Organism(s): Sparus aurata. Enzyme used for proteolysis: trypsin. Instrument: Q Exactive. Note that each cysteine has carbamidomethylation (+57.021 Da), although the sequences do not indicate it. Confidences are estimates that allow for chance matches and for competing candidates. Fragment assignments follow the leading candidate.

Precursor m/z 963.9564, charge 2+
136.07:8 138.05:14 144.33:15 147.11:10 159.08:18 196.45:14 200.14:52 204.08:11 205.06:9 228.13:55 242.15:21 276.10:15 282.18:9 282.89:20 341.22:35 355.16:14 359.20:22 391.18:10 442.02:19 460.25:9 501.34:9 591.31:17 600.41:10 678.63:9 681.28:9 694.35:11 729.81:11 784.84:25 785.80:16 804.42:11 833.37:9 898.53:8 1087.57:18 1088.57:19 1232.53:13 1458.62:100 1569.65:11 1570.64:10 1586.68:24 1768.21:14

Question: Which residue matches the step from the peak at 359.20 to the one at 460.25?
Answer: A difference of 101.05 is observed; it matches threonine (T), residue mass 101.05.

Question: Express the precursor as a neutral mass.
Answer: It is 1925.898 Da, since (m/z − 1.00728) × 2 gives that value.

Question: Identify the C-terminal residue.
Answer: Arginine, symbol R.

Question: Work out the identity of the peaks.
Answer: {"136.07": "immonium Y", "200.14": "a2+", "228.13": "b2+", "242.15": "internal IQ", "341.22": "b3+", "355.16": "internal QPE", "359.20": "y3+", "460.25": "y4+", "681.28": "y11++", "694.35": "y6+", "729.81": "y12++", "784.84": "y13-H2O++", "1232.53": "y10+", "1458.62": "y12+", "1569.65": "y13-NH3+", "1586.68": "y13+"}

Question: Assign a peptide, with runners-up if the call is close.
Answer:
1. NLIQPEQCSYSFTPSR - very strong, 99%

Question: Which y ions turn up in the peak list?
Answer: y3, y4, y6, y10, y11, y12 and y13.